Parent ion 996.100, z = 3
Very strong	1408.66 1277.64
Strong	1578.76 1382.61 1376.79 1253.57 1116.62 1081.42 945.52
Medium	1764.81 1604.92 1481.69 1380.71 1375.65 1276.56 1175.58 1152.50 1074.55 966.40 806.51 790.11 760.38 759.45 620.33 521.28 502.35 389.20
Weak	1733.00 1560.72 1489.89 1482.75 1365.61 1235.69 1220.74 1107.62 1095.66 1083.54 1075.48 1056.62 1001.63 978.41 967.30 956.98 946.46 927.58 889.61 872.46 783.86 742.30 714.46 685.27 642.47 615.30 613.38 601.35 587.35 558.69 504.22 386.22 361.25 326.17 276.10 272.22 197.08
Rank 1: TSLALRDDEDYEPVETADC[Carbamidomethyl]WVC[Carbamidomethyl]EGR (prob. 0.99)
Chemical formula: C124H188N34O48S2 | Theoretical neutral mass: 2985.2757 Da | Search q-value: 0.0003
Fragment annotation: 361.25 is y3 | 504.22 is y4-17 | 521.28 is y4 | 620.33 is y5 | 642.47 is b6 | 790.11 is y13^2+ | 806.51 is y6 | 872.46 is b8 | 966.40 is y7 | 967.30 is y7 isotope | 1001.63 is b9 | 1081.42 is y8 | 1116.62 is b10 | 1152.50 is y9 | 1235.69 is y10-18 | 1253.57 is y10 | 1365.61 is y11-17 | 1380.71 is a12 | 1382.61 is y11 | 1408.66 is b12 | 1481.69 is y12 | 1482.75 is y12 isotope | 1560.72 is y13-18 | 1578.76 is y13 | 1604.92 is b14

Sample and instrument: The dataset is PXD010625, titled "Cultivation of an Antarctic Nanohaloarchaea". Recorded for this sample: run type: fraction series; organism: Candidatus Nanohaloarchaeum antarcticus with Halorubrum lacusprofundi (enrichment co-culture); material: cells (whole cell protein extract); extract: SDS-PAGE gel slice, in-gel trypsin digest; fraction: gel slice 52-95 kDa. Peptides were produced with trypsin as the protease. Instrument | Orbitrap Fusion Lumos. Low-resolution MS/MS; allow 0.5 m/z on fragment masses.